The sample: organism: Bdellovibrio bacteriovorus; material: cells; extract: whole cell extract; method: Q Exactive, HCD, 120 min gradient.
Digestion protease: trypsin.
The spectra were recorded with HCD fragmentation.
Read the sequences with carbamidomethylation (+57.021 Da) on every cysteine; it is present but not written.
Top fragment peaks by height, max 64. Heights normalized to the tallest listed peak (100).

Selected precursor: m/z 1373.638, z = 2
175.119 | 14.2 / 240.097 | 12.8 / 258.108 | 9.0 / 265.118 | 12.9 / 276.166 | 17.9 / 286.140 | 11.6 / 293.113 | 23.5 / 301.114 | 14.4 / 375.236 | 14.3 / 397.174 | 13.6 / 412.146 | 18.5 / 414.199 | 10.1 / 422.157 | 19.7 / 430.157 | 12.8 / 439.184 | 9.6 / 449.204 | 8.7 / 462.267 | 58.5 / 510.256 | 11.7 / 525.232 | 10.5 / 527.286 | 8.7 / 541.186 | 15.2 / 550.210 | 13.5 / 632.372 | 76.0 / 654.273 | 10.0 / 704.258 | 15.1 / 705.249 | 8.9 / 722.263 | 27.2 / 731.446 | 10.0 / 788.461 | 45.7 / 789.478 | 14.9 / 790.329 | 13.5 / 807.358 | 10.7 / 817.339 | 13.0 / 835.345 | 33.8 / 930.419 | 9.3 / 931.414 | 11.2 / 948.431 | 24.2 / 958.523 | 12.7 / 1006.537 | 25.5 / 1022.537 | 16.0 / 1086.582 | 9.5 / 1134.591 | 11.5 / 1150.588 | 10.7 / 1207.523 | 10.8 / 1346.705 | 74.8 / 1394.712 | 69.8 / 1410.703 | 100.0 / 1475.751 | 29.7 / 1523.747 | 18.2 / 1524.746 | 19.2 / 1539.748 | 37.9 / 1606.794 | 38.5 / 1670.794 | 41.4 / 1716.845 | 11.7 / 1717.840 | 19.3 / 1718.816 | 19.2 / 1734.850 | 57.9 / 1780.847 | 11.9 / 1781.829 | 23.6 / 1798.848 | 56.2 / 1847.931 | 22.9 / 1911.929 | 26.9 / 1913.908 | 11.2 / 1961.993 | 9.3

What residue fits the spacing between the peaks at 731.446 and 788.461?
Between the peaks lies a gap of 57.015, matching glycine (G), for which the residue mass is 57.021.

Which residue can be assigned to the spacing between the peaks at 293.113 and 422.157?
The gap amounts to 129.044; the matching residue is glutamate (E) at residue mass 129.043.

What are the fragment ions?
175.119	y1 +R
276.166	y2 +T
375.236	y3 +V
462.267	y4 +S
632.372	y6 +GI
731.446	y7 +V
788.461	y8 +G
1022.537	y10 +SM[Oxidation]
1150.588	y11 +Q
1410.703	y13 +PY
1539.748	y14 +E
1670.794	y15 +M
1798.848	y16 +Q
1911.929	y17 +I
293.113	b2 +YE
422.157	b3 +E
550.210	b4 +Q
722.263	b6 +GD
835.345	b7 +L
948.431	b8 +I
1207.523	b10 +QM
1086.582	y11-CH4SO
1346.705	y13-CH4SO
1475.751	y14-CH4SO
1606.794	y15-CH4SO
1734.850	y16-CH4SO
1780.847	y16-H2O
1781.829	y16-NH3
1847.931	y17-CH4SO
704.258	b6-H2O
817.339	b7-H2O
930.419	b8-H2O
265.118	a2
240.097	int EQ-H2O
258.108	int EQ
286.140	int GDL
301.114	int QGD
414.199	int QGDL
430.157	int EQGD

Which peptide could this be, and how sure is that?
- YEEQGDLIQMEPYQSM[Oxidation]GVGISVTR (98%)

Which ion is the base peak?
m/z 1410.703 = y13; the last 13 residues (PYQSMGVGISVTR), charge 1+.

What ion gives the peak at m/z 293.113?
The ion observed at m/z 293.113 is b2. It represents the first 2 residues (YE), charge 1+.

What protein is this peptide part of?
Uncharacterized protein (Bd2005, Q6MLK3, Bdellovibrio bacteriovorus), residues 271 to 294.

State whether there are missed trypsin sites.
No missed cleavages.